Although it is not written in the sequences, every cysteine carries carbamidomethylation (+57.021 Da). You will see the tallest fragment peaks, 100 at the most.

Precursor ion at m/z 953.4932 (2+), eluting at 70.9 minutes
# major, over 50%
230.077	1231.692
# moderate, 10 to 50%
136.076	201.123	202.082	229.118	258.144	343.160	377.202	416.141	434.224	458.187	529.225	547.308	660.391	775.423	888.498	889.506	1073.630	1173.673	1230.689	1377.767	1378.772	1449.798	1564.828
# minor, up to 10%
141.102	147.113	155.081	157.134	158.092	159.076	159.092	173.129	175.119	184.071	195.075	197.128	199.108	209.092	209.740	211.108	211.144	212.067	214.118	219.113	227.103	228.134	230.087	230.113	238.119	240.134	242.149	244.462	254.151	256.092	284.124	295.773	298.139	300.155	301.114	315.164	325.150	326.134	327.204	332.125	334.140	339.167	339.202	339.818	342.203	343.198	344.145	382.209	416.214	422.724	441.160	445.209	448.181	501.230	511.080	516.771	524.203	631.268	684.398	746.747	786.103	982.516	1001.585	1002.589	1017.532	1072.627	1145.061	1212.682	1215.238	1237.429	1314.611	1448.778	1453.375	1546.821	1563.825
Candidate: NDIDAFGTALLDLLGTEK (near certain)
Mods: none | Formula: C84H136N20O30 | Matched intensity: 64% | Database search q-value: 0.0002 | Residues whose order the peaks leave open: N1-D2, T16-E17
Peak identities:
230.077,b2
1231.692,y12 M+1
1230.689,y12
343.160,b3
434.224,y4
458.187,b4
660.391,y6
202.082,a2
229.118,int(DI)
547.308,y5
775.423,y7
1377.767,y13
258.144,y2-H2O
529.225,b5
201.123,int(DI-CO)
888.498,y8
377.202,y3
1173.673,y11
1072.627,y10
1002.589,y9 M+1
326.134,b3-NH3
1001.585,y9
342.203,int(LLD)
1212.682,y12-H2O
344.145,int(DID)
1563.825,y15
416.214,y4-H2O
441.160,b4-NH3
334.140,int(DAF)
300.155,int(IDA)
147.113,y1
343.198,int(GTAL)
501.230,a5
212.067,b2-H2O
325.150,b3-H2O
315.164,a3
159.076,int(GT)
219.113,int(AF)
230.113,int(GTA)

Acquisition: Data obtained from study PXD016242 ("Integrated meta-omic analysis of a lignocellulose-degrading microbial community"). Sample conditions: organism: SEM1b microbial consortium (Ruminiclostridium thermocellum, Coprothermobacter proteolyticus, Methanothermobacter thermautotrophicus and others); material: cells from culture; medium: spruce cellulose medium; time: 13 h. The protease used was trypsin. The peptide ions were fragmented by HCD; the mass spectrometer was Q Exactive.